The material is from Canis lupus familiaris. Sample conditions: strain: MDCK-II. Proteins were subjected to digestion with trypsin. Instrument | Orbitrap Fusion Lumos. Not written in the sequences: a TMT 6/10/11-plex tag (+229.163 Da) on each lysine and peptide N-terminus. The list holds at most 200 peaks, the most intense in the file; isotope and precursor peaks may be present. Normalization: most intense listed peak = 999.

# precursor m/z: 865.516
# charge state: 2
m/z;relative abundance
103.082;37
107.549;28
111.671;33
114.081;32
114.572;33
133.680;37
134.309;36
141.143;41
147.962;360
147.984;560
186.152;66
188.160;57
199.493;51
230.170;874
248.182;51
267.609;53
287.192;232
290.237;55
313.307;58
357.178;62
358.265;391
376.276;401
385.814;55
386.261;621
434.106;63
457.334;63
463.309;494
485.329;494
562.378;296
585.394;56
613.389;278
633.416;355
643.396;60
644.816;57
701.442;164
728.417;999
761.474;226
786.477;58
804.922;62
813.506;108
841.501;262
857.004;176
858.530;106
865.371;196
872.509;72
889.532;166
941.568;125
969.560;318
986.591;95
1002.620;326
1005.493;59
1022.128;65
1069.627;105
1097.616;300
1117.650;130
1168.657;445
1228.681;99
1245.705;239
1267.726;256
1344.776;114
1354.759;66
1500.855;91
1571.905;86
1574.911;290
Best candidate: GVVQDLQQAVSK [confident]
Modified residues: only the fixed ones
Chemical formula: C70[13C]8H134N18[15N]2O23
Matched intensity: 75%
Cleavages seen: 11 of 11
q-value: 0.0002
Protein: Elongation factor 1-delta (EEF1D, A0A8P0TG83)
Position in protein: 680-691
Taxon: Canis lupus
Observed mass: 1729.017 Da
Residues the ladder does not order: none
Assignments: {"230.17": "cleaved tag", "287.19": "b1", "357.18": "int QDL", "358.27": "a2", "376.28": "y1", "386.26": "b2", "457.33": "a3", "463.31": "y2", "485.33": "b3", "562.38": "y3", "585.39": "a4", "613.39": "b4", "633.42": "y4", "728.42": "b5", "761.47": "y5", "813.51": "a6", "841.50": "b6", "857.00": "parent-17(2+)", "872.51": "y6-17", "889.53": "y6", "941.57": "a7", "969.56": "b7", "1002.62": "y7", "1069.63": "a8", "1097.62": "b8", "1117.65": "y8", "1168.66": "b9", "1228.68": "y9-17", "1245.71": "y9", "1267.73": "b10", "1344.78": "y10", "1354.76": "b11"}